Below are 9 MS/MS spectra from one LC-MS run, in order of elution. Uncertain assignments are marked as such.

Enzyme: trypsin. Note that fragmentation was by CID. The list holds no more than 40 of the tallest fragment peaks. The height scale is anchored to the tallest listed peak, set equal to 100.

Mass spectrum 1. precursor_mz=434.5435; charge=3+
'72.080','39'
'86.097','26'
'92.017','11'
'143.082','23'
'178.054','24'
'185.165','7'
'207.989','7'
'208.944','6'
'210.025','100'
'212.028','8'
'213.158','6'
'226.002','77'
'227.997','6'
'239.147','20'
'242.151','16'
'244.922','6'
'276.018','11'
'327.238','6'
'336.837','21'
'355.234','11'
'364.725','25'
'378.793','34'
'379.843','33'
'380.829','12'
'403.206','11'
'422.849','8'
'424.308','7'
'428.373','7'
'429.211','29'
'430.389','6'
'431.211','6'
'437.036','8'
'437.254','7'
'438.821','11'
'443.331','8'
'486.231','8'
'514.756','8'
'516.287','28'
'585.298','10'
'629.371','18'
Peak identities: no ion series assigned
Rank 1: unknown
Precursor neutral mass: 1300.609 Da

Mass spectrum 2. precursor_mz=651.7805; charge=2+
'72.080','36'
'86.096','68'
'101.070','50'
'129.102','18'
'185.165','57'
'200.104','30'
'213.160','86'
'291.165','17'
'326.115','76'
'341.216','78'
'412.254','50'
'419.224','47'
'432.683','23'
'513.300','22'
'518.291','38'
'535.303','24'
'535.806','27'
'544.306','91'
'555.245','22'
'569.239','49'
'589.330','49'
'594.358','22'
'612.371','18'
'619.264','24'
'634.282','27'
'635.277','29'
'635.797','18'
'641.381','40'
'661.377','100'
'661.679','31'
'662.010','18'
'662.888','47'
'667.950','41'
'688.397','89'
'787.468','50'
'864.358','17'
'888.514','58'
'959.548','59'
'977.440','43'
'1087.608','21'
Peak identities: 326.12 -> y2; 86.10 -> imm. L/I; 101.07 -> imm. Q; 569.24 -> b9²⁺; 977.44 -> b8; 432.68 -> b7²⁺; 864.36 -> b7
Rank 1: MHHIGC[+57.0215]QLC[+57.0215]F (tentative, 60%)
Precursor neutral mass: 1301.546 Da

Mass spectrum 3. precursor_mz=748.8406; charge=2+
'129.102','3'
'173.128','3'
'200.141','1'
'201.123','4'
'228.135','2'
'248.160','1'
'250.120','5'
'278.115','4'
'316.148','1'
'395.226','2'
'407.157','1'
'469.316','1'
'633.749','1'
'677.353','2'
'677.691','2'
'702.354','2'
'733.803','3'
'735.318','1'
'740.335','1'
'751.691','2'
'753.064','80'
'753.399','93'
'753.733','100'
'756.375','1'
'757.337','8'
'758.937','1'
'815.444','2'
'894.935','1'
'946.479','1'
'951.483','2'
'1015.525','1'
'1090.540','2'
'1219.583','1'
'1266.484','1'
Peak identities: 250.12 -> a2; 278.12 -> b2; 702.35 -> y6; 1090.54 -> y10; 815.44 -> y7; 407.16 -> b3; 1219.58 -> y11; 946.48 -> y8; 740.34 -> precursor-NH3²⁺
Rank 1: NYEGSMLNGLQDR (fair, 80%)
Precursor neutral mass: 1495.667 Da

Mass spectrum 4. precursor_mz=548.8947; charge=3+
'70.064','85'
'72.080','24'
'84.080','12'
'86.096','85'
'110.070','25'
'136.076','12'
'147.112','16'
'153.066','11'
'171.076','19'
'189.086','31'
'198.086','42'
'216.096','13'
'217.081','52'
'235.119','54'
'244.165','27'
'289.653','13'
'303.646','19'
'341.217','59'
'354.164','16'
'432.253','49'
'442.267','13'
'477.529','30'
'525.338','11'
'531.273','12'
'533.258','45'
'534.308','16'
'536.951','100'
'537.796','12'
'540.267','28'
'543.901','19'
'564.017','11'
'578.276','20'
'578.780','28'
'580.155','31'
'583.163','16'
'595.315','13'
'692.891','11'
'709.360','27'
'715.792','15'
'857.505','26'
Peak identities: 70.06 -> imm. P; 86.10 -> imm. L/I; 432.25 -> y4; 533.26 -> y9²⁺; 198.09 -> b3-H2O; 580.16 -> b6; 709.36 -> y6; 72.08 -> imm. V; 216.10 -> b3; 595.32 -> y5; 289.65 -> y5-NH3²⁺; 136.08 -> imm. Y
Rank 1: GSAPDVPMQNYGSLR with an iron(III) ion in place of three protons (+52.911 Da) (unlocalised) (tentative, 40%)
Precursor neutral mass: 1643.662 Da

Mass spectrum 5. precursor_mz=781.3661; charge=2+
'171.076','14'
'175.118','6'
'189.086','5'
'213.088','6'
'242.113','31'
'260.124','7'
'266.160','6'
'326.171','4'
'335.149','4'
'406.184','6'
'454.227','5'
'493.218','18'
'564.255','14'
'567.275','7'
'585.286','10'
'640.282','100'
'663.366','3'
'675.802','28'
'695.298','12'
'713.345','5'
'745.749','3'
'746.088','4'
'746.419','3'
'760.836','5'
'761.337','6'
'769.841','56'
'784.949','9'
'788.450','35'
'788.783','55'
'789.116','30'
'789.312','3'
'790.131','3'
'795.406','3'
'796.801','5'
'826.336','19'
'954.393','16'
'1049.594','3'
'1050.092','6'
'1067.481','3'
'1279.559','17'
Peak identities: no ion series assigned
Rank 1: unidentified
Precursor neutral mass: 1560.718 Da

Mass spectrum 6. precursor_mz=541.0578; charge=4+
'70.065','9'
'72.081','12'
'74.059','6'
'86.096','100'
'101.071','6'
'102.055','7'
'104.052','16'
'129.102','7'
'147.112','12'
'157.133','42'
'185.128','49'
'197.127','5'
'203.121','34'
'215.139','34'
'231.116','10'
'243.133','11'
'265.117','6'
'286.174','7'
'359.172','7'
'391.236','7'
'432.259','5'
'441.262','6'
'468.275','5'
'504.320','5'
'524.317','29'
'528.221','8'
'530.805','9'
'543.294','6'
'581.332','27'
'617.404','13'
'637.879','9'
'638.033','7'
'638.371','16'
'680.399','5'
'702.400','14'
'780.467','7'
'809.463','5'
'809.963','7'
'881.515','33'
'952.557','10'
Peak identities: 86.10 -> imm. L/I; 185.13 -> int AI; 157.13 -> int AI-CO; 203.12 -> a2; 215.14 -> int IT; 581.33 -> y9²⁺; 104.05 -> imm. M; 702.40 -> y11²⁺; 72.08 -> imm. V; 243.13 -> int LE; 231.12 -> b2; 70.07 -> imm. P; 637.88 -> y10²⁺; 102.06 -> imm. E; 286.17 -> int AIT; 809.96 -> y13²⁺ 13C; 359.17 -> b3; 101.07 -> imm. Q; 74.06 -> imm. T; 543.29 -> b5; 197.13 -> int IT-H2O; 809.46 -> y13²⁺
Rank 1: MVQAITLEIFLNHKIHPR via the M+1 peak (good, 85%)
Explained intensity: 69%
Precursor neutral mass: 2160.202 Da (M+1 peak)
Order taken from the database: M1-V2, A4-I5, T6-L7, F10-R18

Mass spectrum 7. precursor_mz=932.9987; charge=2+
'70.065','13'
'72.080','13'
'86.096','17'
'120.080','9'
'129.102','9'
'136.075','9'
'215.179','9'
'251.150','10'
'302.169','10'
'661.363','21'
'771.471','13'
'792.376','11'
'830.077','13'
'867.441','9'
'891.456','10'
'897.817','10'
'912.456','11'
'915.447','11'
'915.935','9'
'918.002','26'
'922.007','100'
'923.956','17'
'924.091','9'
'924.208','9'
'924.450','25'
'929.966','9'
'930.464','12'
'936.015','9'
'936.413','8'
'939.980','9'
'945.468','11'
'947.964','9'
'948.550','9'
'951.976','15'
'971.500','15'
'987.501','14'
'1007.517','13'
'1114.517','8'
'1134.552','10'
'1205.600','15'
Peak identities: 86.10 -> imm. L/I; 70.07 -> imm. P; 72.08 -> imm. V; 1007.52 -> y8; 136.08 -> imm. Y; 129.10 -> y1-H2O
Rank 1: TCDVVVKLPDMILYQK (tentative, 60%)
Precursor neutral mass: 1863.983 Da

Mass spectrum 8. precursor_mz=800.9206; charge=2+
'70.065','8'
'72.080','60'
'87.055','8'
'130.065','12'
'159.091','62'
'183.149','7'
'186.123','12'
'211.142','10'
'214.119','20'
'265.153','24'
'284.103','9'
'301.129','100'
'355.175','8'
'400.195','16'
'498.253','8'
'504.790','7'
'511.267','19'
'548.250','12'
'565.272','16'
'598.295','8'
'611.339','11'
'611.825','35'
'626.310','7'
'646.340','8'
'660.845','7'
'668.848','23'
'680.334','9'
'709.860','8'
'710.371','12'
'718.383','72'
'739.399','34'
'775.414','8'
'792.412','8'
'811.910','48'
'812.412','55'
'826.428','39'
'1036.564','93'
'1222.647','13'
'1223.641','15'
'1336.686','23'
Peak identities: 301.13 -> int WN; 1036.56 -> b10; 159.09 -> imm. W; 72.08 -> imm. V; 826.43 -> b8; 739.40 -> b7; 265.15 -> y2; 1336.69 -> b12; 214.12 -> int NV; 511.27 -> int PIWN; 565.27 -> y4; 400.20 -> int WNV; 1223.64 -> b11 13C; 1222.65 -> b11; 548.25 -> y4-NH3; 186.12 -> int NV-CO; 611.34 -> b6; 211.14 -> b2; 498.25 -> b5; 70.07 -> imm. P; 792.41 -> precursor-NH3²⁺; 775.41 -> y6; 87.06 -> imm. N; 183.15 -> a2; 626.31 -> int PASELQ
Rank 1: IPASELQSPIWNVF (firm, 98%)
Explained intensity: 66%
Precursor neutral mass: 1599.827 Da
Order taken from the database: I1-P2, A3-E5, P9-I10, V13-F14

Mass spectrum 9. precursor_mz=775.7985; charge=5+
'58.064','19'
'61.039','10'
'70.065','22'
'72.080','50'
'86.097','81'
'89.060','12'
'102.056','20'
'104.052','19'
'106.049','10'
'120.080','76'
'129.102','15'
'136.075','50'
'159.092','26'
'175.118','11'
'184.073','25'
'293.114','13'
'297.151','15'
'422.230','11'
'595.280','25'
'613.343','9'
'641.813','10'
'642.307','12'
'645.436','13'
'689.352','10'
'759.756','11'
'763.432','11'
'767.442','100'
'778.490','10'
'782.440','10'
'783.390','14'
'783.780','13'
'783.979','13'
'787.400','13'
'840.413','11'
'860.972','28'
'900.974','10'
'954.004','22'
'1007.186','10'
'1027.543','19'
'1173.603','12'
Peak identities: 86.10 -> imm. L/I; 120.08 -> imm. F; 72.08 -> imm. V; 136.08 -> imm. Y; 860.97 -> b15²⁺; 159.09 -> imm. W; 595.28 -> y5; 70.07 -> imm. P; 954.00 -> b16²⁺; 104.05 -> imm. M; 1027.54 -> b17²⁺; 293.11 -> int YE; 1173.60 -> b19²⁺; 175.12 -> y1; 641.81 -> y12²⁺
Rank 1: LEWPKVPSNVRSVVEWFYEFVPGAAFMLGFSER via the M+1 peak (tentative, 60%)
Precursor neutral mass: 3873.956 Da (M+1 peak)